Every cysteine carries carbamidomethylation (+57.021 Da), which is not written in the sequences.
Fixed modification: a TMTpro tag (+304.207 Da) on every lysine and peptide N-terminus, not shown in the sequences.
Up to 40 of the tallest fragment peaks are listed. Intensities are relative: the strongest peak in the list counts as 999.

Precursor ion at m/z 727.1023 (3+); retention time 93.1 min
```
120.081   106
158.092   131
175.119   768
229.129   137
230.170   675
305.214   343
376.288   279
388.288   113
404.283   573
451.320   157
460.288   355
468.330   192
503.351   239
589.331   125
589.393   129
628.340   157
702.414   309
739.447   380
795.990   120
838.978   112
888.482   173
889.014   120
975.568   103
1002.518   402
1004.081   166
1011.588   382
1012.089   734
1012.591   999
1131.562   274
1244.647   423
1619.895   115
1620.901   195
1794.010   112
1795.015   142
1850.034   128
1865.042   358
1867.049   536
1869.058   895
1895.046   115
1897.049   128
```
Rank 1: VVKLENGEIETIAR
Confidence in the match: high
Mods: only the fixed ones | Precursor error: -0.8 ppm | Backbone bonds with an ion: 10 of 13 | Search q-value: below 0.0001 | Precursor neutral mass: 2178.285 Da
Interpreted peaks:
- 175.12: y1 +R
- 460.29: y4 +TIA
- 589.33: y5 +E
- 702.41: y6 +I
- 888.48: y8 +GE
- 1002.52: y9 +N
- 1131.56: y10 +E
- 1244.65: y11 +L
- 838.98: y12++ +K
- 404.28: b1 +V
- 503.35: b2 +V
- 468.33: b3++ +K
- 589.39: b5++ +LE
- 739.45: b8++ +NGE
- 795.99: b9++ +I
- 158.09: y1-NH3
- 229.13: y2-NH3
- 376.29: a1
- 305.21: whole tag

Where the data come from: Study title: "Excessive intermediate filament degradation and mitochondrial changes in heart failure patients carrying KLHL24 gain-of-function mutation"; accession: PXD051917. Source organism: Homo sapiens. The enzyme used for digestion was trypsin. Spectra were recorded on Orbitrap Exploris 480 using HCD fragmentation.